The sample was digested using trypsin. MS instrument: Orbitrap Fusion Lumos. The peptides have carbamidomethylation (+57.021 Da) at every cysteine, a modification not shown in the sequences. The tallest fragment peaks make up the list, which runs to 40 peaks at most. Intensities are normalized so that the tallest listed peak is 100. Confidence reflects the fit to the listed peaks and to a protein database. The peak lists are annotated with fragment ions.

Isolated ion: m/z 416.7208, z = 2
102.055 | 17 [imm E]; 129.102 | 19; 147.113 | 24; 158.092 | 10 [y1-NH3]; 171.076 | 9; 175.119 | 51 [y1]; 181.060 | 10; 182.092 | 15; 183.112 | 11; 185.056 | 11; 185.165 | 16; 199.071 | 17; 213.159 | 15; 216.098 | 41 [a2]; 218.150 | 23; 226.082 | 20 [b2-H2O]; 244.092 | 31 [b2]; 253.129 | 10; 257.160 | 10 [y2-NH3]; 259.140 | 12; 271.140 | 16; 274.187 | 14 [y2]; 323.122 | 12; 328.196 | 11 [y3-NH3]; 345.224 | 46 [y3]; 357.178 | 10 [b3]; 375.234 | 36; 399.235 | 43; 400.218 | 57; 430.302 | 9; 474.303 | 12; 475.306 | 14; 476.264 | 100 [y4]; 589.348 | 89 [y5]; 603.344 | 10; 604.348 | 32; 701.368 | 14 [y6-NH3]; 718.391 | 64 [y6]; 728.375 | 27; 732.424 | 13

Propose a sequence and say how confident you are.
NELMAVR 99%